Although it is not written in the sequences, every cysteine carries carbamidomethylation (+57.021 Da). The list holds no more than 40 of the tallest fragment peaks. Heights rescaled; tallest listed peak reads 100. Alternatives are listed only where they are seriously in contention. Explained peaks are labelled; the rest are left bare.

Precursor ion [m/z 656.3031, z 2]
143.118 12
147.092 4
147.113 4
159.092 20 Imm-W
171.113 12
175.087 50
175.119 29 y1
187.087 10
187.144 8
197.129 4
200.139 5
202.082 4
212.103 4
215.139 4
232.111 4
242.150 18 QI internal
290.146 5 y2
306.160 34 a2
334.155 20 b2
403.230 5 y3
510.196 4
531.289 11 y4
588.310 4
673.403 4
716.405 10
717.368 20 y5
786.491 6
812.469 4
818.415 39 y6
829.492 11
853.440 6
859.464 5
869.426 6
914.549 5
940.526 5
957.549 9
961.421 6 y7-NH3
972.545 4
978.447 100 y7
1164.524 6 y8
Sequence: FWCTWQIDR (almost certain)
Modified residues: only the fixed ones; Elemental formula: C61H82N16O15S; Monoisotopic mass: 1310.5866 Da; Cleavages seen: 8 of 8; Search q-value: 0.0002; Precursor neutral mass: 1310.592 Da; Stretches of unproven order: none

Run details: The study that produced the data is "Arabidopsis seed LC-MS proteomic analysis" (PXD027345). The analysed material came from Arabidopsis thaliana. The sample: strain: Columbia-0; material: germinating seeds; genotype: wild type; extract: total protein, chloroform/methanol precipitation, tryptic digest. The digest was prepared with trypsin. Acquisition: HCD on Q Exactive HF.